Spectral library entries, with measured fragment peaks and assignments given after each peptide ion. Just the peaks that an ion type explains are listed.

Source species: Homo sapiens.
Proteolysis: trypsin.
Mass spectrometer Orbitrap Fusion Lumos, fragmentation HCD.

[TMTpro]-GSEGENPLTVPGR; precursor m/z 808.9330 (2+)
175.119	300 (y1)
232.140	367 (y2)
312.167	449 (y3-NH3)
329.193	790 (y3)
362.236	170 (b1)
428.262	227 (y4)
578.311	206 (b3)
739.446	434 (y7)
764.374	351 (b5)
799.927	291 (precursor-H2O 2+)
853.489	441 (y8)
878.418	1000 (b6)
1039.552	473 (y10)
1088.553	238 (b8)
1171.590	296 (b9-H2O)
1189.602	264 (b9)
1255.627	230 (y12)
1270.659	264 (b10-H2O)
1288.669	188 (b10)
Estimated probability: 0.99

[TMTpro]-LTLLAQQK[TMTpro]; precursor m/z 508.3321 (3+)
157.134	20 (internal LA-CO)
185.129	20 (internal LA)
200.103	76 (internal AQ)
226.164	18 (y1 2+)
257.125	15 (internal QQ)
281.680	65 (y2-NH3 2+)
290.193	16 (y2 2+)
305.215	79 (tag ion)
381.228	15 (y4-NH3 2+)
390.304	30 (a1)
418.299	151 (b1)
451.321	558 (y1)
491.352	12 (a2)
501.336	141 (b2-H2O)
519.347	406 (b2)
561.369	42 (y2-H2O)
562.353	185 (y2-NH3)
579.379	319 (y2)
604.436	90 (a3)
614.420	146 (b3-H2O)
632.431	1000 (b3)
689.426	21 (y3-H2O)
690.411	179 (y3-NH3)
707.438	89 (y3)
717.520	56 (a4)
745.515	440 (b4)
761.449	45 (y4-NH3)
778.474	68 (y4)
788.556	11 (a5)
816.552	175 (b5)
944.610	19 (b6)
Estimated probability: 0.99

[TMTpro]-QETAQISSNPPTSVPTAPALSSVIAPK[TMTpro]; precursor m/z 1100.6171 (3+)
278.149	45 (internal PPT-H2O)
282.181	63 (internal PAL)
296.160	80 (internal PPT)
305.214	50 (tag ion)
369.213	55 (internal VPTA)
383.192	61 (internal PPTS)
433.273	57 (b1)
438.234	58 (internal PTAPA)
451.320	166 (y1)
482.260	73 (internal PPTSV)
548.373	1000 (y2)
619.410	302 (y3)
663.363	61 (b3)
732.495	186 (y4)
734.400	98 (b4)
862.459	238 (b5)
918.594	60 (y6)
975.543	248 (b6)
1005.626	55 (y7)
1062.574	103 (b7)
1131.598	74 (b8-H2O)
1132.600	78 (b8-H2O M+1)
1149.608	94 (b8)
1235.653	48 (a9)
1236.658	62 (a9 M+1)
1245.639	117 (b9-H2O)
1246.640	125 (b9-H2O M+1)
1263.650	508 (b9)
1286.802	90 (y10)
1287.805	127 (y10 M+1)
1555.938	107 (y13)
1556.939	182 (y13 M+1)
Estimated probability: 0.99